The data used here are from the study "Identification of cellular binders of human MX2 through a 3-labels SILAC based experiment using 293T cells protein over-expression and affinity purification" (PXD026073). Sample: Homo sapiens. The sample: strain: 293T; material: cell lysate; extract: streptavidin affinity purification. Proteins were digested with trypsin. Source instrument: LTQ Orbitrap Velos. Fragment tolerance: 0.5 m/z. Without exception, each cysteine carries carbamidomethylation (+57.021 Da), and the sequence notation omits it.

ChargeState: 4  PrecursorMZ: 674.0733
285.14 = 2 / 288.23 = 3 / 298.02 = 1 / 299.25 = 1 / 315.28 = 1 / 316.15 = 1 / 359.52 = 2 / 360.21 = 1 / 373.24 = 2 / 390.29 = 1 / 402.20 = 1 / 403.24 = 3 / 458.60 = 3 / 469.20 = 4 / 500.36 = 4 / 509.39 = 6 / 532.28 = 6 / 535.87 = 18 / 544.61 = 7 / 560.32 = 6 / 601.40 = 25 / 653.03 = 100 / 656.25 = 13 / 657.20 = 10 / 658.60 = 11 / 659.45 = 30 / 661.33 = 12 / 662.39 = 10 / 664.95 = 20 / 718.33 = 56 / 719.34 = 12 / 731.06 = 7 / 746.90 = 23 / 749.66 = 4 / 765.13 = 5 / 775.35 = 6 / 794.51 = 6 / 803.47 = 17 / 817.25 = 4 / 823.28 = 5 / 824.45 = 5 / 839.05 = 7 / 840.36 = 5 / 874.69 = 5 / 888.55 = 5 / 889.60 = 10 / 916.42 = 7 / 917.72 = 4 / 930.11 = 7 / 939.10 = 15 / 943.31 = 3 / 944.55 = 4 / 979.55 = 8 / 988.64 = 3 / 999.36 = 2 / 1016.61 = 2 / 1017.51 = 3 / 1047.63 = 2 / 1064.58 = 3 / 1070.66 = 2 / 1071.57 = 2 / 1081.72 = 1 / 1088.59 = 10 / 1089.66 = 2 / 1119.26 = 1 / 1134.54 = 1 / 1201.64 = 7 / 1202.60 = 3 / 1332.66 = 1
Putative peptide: no reliable match
Measured neutral mass: 2692.264 Da